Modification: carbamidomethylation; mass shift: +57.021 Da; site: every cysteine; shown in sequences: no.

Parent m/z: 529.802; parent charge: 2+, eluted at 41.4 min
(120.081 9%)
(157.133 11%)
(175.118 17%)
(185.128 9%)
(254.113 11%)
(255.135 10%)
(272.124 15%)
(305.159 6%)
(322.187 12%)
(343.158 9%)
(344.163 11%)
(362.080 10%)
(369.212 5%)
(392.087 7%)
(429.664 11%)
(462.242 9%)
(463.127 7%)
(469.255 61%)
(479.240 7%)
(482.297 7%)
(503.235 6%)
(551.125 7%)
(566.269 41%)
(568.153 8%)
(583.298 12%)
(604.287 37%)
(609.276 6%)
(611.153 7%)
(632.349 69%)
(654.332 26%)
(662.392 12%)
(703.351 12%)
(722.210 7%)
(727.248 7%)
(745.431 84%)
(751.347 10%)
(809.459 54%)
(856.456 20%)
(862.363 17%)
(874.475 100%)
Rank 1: ALELGLWTR
Assignment confidence: high, 99%
PTMs: none
Matched intensity: 41%
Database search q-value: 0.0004
Protein match: TNase-like domain-containing protein (PPAR00522_LOCUS2968, A0A7S0YB02)
Residues whose order the peaks leave open: A1-L2, G5-L6, W7-T8
Assigned peaks:
(120.081 9%) [?]
(157.133 11%) [a2]
(175.118 17%) [y1]
(185.128 9%) [b2]
(254.113 11%) [?]
(255.135 10%) [?]
(272.124 15%) [?]
(305.159 6%) [?]
(322.187 12%) [?]
(343.158 9%) [?]
(344.163 11%) [?]
(362.080 10%) [?]
(369.212 5%) [?]
(392.087 7%) [?]
(429.664 11%) [?]
(462.242 9%) [y3]
(463.127 7%) [?]
(469.255 61%) [?]
(479.240 7%) [?]
(482.297 7%) [?]
(503.235 6%) [?]
(551.125 7%) [?]
(566.269 41%) [?]
(568.153 8%) [?]
(583.298 12%) [?]
(604.287 37%) [?]
(609.276 6%) [?]
(611.153 7%) [?]
(632.349 69%) [y5]
(654.332 26%) [?]
(662.392 12%) [?]
(703.351 12%) [?]
(722.210 7%) [?]
(727.248 7%) [?]
(745.431 84%) [y6]
(751.347 10%) [?]
(809.459 54%) [?]
(856.456 20%) [y7-H2O]
(862.363 17%) [?]
(874.475 100%) [y7]

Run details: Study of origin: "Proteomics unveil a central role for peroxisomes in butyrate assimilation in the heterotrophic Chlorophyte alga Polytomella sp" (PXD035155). organism=Polytomella sp. SAG 198.80. Experimental condition: strain: SAG 198.80; material: cells; medium: HBP medium with butyrate (1 gC/L); time: exponential growth phase. The digesting enzyme was trypsin. The experiment used Q Exactive HF as its mass spectrometer.